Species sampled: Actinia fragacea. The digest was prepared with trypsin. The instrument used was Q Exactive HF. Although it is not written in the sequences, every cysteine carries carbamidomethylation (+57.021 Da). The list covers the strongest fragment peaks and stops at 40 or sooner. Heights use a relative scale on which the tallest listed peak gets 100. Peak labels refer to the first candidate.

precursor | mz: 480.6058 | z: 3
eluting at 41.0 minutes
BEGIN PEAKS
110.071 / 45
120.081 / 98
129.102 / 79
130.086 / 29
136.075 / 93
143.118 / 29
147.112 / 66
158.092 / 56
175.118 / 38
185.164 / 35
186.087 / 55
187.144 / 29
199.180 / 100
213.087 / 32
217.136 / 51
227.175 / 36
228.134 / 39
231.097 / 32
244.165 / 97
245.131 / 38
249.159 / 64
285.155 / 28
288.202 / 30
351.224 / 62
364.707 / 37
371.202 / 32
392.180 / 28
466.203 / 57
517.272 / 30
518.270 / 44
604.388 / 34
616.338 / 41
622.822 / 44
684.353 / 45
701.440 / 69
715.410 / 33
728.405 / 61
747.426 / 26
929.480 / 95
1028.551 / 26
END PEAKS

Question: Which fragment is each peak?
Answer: 147.112: y1 | 371.202: y3 | 518.270: y4 | 728.405: y6 | 364.707: y6++ | 929.480: y9 | 1028.551: y10 | 227.175: b2 | 129.102: y1-H2O | 130.086: y1-NH3 | 199.180: a2 | 228.134: internal AVG | 285.155: internal NAV | 110.071: imm. H | 120.081: imm. F

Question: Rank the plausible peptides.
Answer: ILNAVGGSPIFHSK
Probability: 0.99

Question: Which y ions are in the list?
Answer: y1, y3, y4, y6, y9 and y10.

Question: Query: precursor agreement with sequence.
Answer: We calculate m/z 480.6050, so the error is +1.6 ppm.

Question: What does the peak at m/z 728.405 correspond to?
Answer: The identity of the m/z 728.405 peak is y6: the last 6 residues (PIFHSK), charge 1+.

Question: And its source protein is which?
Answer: Uncharacterized protein LOC116294985 (LOC116294985, A0A6P8I0Y9, Actinia tenebrosa), residues 707 to 720.